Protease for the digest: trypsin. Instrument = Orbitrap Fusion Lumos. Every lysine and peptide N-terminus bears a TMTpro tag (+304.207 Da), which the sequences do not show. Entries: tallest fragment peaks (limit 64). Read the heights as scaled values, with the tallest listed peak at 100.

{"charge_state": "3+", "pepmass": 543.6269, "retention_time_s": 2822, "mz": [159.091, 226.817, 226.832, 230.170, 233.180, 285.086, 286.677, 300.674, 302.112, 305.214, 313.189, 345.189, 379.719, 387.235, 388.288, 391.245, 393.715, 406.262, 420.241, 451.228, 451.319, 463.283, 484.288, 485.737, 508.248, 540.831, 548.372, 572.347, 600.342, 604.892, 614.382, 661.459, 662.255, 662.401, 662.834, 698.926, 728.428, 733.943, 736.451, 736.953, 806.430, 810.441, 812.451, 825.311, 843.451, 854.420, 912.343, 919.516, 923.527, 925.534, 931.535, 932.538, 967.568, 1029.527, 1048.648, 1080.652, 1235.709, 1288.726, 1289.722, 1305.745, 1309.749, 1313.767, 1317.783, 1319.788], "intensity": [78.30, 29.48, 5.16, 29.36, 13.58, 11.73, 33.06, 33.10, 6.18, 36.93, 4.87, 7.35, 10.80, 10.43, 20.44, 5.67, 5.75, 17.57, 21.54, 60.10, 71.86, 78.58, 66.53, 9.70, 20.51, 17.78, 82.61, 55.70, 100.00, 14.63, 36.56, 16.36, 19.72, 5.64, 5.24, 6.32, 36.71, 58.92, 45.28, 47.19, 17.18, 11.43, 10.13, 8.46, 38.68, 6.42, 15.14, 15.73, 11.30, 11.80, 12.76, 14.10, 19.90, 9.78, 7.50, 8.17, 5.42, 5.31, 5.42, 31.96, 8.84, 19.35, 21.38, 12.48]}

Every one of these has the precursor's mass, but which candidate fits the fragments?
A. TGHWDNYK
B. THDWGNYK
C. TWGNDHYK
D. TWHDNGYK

A
Matched b and y ions per candidate: 12 for A, 6 for B, 4 for C and 4 for D.

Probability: 0.99
Fragment ions: W immonium at 159.091 | b3++ at 300.674 | internal WD at 302.112 | intact tag at 305.214 | b4++ at 393.715 | b1 at 406.262 | b5++ at 451.228 | y1 at 451.319 | b2 at 463.283 | b6++ at 508.248 | a3 at 572.347 | b3 at 600.342 | y2 at 614.382 | y3 at 728.428 | y4 at 843.451 | y5 at 1029.527